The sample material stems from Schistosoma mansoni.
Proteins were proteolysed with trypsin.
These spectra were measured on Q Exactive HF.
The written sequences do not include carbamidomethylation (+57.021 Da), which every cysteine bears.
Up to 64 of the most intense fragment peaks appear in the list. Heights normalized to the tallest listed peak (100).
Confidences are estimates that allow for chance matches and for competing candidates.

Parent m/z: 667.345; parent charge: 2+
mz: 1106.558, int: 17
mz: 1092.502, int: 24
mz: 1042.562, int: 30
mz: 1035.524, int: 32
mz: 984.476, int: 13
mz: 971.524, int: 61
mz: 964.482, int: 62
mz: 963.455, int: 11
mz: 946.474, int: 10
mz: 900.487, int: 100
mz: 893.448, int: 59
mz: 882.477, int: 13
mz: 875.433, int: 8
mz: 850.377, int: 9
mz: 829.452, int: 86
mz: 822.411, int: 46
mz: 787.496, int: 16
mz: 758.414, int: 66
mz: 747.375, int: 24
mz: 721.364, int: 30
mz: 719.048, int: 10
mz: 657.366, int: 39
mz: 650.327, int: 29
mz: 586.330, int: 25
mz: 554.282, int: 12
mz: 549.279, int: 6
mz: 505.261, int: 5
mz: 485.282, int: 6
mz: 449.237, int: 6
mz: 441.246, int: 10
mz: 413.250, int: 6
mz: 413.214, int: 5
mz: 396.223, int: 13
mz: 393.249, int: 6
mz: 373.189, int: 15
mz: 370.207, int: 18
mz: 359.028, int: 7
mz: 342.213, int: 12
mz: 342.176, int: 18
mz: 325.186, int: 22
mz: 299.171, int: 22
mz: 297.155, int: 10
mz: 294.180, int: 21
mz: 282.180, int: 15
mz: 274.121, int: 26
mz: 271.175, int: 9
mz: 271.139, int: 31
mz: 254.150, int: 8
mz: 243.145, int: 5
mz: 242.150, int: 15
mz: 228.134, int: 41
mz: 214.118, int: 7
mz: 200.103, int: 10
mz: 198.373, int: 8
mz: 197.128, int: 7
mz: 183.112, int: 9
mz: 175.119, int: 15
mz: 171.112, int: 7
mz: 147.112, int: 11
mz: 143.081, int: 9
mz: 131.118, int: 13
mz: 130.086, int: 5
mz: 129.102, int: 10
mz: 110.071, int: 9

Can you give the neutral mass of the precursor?
Mass (neutral) 1332.675 Da, computed as (m/z − 1.00728) × 2.

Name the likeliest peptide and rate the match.
GAVAAAATATQM[Oxidation]VR
Reliability: firm, 99%
Lower-ranked matches: none

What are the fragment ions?
900.49 y9-64
829.45 y8-64
758.41 y7-64
964.48 y9
971.52 y10-64
893.45 y8
822.41 y7
228.13 b3
657.37 y6-64
1035.52 y10
1042.56 y11-64
721.36 y6
650.33 y5
586.33 y5-64
299.17 b4
370.21 b5
1106.56 y11
175.12 y1
342.21 a5
441.25 b6
946.47 y9-18
271.18 a4
875.43 y8-18
214.12 int(AAA)
413.25 a6
485.28 y4-64
549.28 y4
Looks chimeric with: IQELESEAESAK, charge 2, m/z 667.32; its peaks: y1 147.11, b2 242.15, y5 505.26, y8 850.38, y9 963.46, y10 1092.50